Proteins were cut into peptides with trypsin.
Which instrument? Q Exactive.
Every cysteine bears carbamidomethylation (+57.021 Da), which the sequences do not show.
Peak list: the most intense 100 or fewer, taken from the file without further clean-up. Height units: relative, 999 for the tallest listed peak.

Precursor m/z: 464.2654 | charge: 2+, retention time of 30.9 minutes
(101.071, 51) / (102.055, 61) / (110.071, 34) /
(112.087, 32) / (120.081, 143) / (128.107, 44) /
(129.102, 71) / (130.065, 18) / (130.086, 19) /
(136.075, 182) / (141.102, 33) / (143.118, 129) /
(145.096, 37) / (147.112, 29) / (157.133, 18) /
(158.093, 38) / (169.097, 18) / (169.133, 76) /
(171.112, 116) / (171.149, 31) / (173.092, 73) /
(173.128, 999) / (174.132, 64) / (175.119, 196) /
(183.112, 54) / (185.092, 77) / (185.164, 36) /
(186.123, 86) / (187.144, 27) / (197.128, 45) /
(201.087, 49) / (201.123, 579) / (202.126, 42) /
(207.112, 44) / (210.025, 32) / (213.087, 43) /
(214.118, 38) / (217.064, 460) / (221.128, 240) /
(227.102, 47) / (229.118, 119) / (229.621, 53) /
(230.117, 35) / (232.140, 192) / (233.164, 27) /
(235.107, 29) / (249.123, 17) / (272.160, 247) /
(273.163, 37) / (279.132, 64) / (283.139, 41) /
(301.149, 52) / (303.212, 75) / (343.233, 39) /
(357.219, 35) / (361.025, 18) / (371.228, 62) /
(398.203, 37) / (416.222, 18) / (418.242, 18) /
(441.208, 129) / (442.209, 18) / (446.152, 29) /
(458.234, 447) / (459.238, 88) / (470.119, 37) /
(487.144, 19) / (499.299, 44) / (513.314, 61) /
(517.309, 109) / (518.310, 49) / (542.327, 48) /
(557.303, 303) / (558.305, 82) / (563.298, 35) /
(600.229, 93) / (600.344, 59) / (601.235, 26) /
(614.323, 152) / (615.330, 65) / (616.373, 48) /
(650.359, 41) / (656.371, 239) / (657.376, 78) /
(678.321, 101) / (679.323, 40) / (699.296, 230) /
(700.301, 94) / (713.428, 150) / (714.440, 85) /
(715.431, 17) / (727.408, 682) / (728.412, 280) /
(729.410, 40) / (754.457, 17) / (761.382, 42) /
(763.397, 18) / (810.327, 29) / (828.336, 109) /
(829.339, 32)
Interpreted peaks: 102.055 is imm E; 112.087 is imm R-NH3; 143.118 is AV-CO internal; 158.093 is y1-NH3; 169.133 is VP-CO internal; 171.112 is AV internal; 173.128 is a2; 174.132 is a2 13C; 175.119 is y1; 183.112 is b2-H2O; 197.128 is VP internal; 201.123 is b2; 202.126 is b2 13C; 227.102 is PE internal; 232.140 is y2; 272.160 is b3; 273.163 is b3 13C; 343.233 is a4; 371.228 is b4; 441.208 is y4-NH3; 442.209 is y4-NH3 13C; 458.234 is y4; 459.238 is y4 13C; 557.303 is y5; 558.305 is y5 13C; 656.371 is y6; 657.376 is y6 13C; 727.408 is y7; 728.412 is y7 13C; 729.410 is y7 13C2
Proposed peptides:
1) SIAVVPEGR (99%)
Modified residues: none | Elemental formula: C40H70N12O13 | Theoretical neutral mass: 926.5185 Da | Error: -2.5 ppm | Matched intensity: 55% | Order not fixed by the main ion series: S1-I2, P6-E7